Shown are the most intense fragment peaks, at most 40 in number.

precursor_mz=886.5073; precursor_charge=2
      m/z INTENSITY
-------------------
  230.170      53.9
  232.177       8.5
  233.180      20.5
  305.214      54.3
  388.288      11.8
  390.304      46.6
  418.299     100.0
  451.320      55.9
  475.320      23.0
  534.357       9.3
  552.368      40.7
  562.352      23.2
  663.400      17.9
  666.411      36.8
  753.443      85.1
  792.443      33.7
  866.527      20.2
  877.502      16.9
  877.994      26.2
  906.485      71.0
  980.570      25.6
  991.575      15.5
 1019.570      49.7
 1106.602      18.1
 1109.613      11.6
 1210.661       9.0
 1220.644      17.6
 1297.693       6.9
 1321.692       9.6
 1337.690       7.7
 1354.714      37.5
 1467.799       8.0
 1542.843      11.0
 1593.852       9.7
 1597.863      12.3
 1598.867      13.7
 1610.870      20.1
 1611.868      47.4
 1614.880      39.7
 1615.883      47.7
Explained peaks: 451.320 is y1+ +K(tmtpro), 552.368 is y2+ +T, 666.411 is y3+ +N, 753.443 is y4+ +S, 866.527 is y5+ +I, 980.570 is y6+ +N, 1109.613 is y7+ +E, 1210.661 is y8+ +T, 1297.693 is y9+ +S, 1354.714 is y10+ +G, 418.299 is b1+ +(tmtpro)-I, 475.320 is b2+ +G, 562.352 is b3+ +S, 663.400 is b4+ +T, 792.443 is b5+ +E, 906.485 is b6+ +N, 1019.570 is b7+ +I, 1106.602 is b8+ +S, 1220.644 is b9+ +N, 1321.692 is b10+ +T, 1337.690 is y10-NH3+, 390.304 is a1+, 534.357 is a3+, 991.575 is a7+, 877.502 is p-H2O++, 877.994 is p-NH3++, 305.214 is cleaved tag
Leading candidate: (tmtpro)-IGSTENISNTK(tmtpro)
Chance of being right: 0.99
Modifications: a TMTpro tag on the N-terminus and a TMTpro tag on K11
Formula: C63[13C]14H132N16[15N]4O26
Calculated monoisotopic mass: 1770.9973 Da
Share of listed intensity explained: 74%
Bonds covered: 10 of 10
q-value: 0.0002
Protein match: E3 ubiquitin-protein ligase RBBP6 (RBBP6, Q7Z6E9)
Protein positions: 1219-1229
Organism: Homo sapiens
Precursor neutral mass: 1771.000 Da

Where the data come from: Host proteins cross-linked to influenza A haemagglutinin were knocked down by siRNA in A549 cells, and the effect on the host proteome and on haemagglutinin glycosylation after infection was measured. Full proteome and glycopeptide-enriched samples were TMT-labelled, pooled and pre-fractionated before LC-MS/MS; these runs are full-proteome fractions of one TMT set. Conditions of this sample: organism: Homo sapiens; influenza A virus; strain: A549; material: cells; fraction: F14. Protease: trypsin. Fragment ions were generated by HCD.